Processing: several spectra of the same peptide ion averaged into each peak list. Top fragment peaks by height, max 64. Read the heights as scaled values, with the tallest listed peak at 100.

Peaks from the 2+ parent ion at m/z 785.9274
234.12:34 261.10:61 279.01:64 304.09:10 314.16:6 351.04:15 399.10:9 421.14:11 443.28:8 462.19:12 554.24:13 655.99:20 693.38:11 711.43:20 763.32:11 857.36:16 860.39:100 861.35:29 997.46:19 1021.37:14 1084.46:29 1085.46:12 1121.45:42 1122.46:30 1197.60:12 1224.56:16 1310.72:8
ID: LFLLSHPSVDDLSK
Confidence in the match: 0.99
Next best: -
Mods: none | Calculated monoisotopic mass: 1569.8403 Da | Intensity explained: 62% | Bonds covered: 9 of 13
Fragment assignments:
y2: 234.12
b2: 261.10
y4: 462.19
y12(2+): 655.99
b6-H2O: 693.38
b6: 711.43
y7: 763.32
y8: 860.39
y8 isotope: 861.35
y9: 997.46
y10: 1084.46
y10 isotope: 1085.46
y11: 1197.60
b11: 1224.56
y12: 1310.72

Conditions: Origin (species): Zea mays. Method used for fragmentation: HCD. Fragment m/z values are accurate only to about 0.5.